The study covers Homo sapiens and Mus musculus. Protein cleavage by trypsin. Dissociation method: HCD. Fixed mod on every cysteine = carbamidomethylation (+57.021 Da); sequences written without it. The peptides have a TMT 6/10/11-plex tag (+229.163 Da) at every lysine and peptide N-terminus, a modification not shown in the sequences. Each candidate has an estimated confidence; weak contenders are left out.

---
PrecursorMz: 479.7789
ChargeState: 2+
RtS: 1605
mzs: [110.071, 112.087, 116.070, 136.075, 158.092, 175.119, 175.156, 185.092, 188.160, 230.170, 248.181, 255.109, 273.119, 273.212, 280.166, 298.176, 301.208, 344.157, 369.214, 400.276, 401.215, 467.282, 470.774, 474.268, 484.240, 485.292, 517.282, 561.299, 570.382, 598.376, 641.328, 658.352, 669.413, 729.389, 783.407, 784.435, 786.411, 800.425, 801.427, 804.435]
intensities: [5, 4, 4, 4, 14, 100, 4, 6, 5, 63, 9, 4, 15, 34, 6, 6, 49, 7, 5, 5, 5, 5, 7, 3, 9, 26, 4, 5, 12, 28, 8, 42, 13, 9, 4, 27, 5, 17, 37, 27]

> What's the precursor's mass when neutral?
957.543 Da, i.e. (m/z − 1.00728) × 2.

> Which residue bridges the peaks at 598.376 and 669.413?
With a residue mass of 71.037, alanine (A) matches the gap of 71.037.

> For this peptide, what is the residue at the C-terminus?
That is arginine (R).

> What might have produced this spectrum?
APSLADR
Probability: 0.99
Alternative assignments: nothing close

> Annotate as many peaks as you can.
- 175.119: y(1)
- 474.268: y(4)
- 561.299: y(5)
- 658.352: y(6)
- 301.208: b(1)
- 485.292: b(3)
- 598.376: b(4)
- 669.413: b(5)
- 784.435: b(6)
- 158.092: y(1)-NH3
- 273.119: y(2)-NH3
- 344.157: y(3)-NH3
- 641.328: y(6)-NH3
- 467.282: b(3)-H2O
- 273.212: a(1)
- 570.382: a(4)
- 470.774: p-H2O++
- 185.092: int. PS
- 280.166: int. PSL-H2O
- 298.176: int. PSL
- 369.214: int. PSLA
- 484.240: int. PSLAD
- 112.087: Imm-R-NH3
- 230.170: cleaved tag

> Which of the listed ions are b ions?
b1, b3, b4, b5 and b6.

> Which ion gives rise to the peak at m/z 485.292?
It is b(3) at m/z 485.292: the first 3 residues (APS), charge 1+.